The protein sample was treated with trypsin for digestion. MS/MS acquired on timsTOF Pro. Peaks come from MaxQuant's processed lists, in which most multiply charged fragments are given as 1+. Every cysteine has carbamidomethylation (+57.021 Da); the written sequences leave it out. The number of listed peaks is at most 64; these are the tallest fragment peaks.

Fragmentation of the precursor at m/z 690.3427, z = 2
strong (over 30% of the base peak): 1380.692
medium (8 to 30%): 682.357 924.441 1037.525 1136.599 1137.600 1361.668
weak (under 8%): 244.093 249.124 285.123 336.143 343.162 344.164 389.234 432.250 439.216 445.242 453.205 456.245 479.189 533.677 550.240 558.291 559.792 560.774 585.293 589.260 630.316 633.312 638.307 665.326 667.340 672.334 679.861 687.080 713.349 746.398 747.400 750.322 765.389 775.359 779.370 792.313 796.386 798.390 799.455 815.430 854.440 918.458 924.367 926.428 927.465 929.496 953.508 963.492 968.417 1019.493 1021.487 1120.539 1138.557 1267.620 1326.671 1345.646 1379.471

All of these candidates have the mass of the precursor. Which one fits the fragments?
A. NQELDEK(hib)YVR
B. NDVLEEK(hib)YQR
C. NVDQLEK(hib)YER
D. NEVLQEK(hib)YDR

Option D, NEVLQEK(hib)YDR. Compare the matched b and y ions: 2 for A, 1 for B, 1 for C and 12 for D.

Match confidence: very likely
Fragment ions: 244.093 = b2 | 343.162 = b3 | 439.216 = b4-NH3 | 453.205 = y3 | 456.245 = b4 | 559.792 = y8-H2O(2+) | 633.312 = y9(2+) | 667.340 = y4 | 713.349 = b6 | 779.370 = y5-NH3 | 796.386 = y5 | 924.441 = y6 | 927.465 = b7 | 1037.525 = y7 | 1136.599 = y8 | 1137.600 = y8 iso1